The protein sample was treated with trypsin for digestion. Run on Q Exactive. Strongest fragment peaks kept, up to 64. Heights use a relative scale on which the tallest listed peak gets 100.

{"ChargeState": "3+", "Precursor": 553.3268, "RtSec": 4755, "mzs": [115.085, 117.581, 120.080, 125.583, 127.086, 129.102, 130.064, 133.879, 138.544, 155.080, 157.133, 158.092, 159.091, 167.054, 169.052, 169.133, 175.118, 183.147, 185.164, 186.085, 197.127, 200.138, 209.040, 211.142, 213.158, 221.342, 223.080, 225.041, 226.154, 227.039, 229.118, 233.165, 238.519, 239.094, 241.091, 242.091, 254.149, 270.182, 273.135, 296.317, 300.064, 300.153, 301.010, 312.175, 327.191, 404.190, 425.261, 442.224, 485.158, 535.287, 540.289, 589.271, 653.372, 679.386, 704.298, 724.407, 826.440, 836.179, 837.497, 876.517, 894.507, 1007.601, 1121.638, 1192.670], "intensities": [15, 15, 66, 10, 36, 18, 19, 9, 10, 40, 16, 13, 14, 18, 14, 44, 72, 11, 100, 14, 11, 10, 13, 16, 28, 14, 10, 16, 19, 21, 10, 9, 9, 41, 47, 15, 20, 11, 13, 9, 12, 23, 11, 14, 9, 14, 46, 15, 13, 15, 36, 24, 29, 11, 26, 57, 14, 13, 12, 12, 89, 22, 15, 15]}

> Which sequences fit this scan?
{"VLGPVANLGLALDIHR": "99%"}

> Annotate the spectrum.
127.09 -> int. GP-28, 155.08 -> int. GP, 158.09 -> y_1-17, 169.13 -> int. PV-28, 175.12 -> y_1, 185.16 -> a_2, 186.09 -> int. AN, 197.13 -> int. PV, 213.16 -> b_2, 229.12 -> int. LD, 254.15 -> int. GPV, 270.18 -> b_3, 300.15 -> int. ALD, 312.18 -> y_2, 327.19 -> y_5^2, 425.26 -> y_3, 540.29 -> y_4, 653.37 -> y_5, 724.41 -> y_6, 837.50 -> y_7, 876.52 -> y_8-18, 894.51 -> y_8, 1007.60 -> y_9, 1121.64 -> y_10, 1192.67 -> y_11

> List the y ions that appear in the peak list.
y1, y2, y3, y4, y5, y6, y7, y8, y9, y10 and y11.

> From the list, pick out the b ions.
b2 and b3.

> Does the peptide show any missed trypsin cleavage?
The peptide contains none.

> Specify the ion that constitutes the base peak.
m/z 185.164 is assigned as a_2, that is, the first 2 residues (VL), charge 1+, minus CO.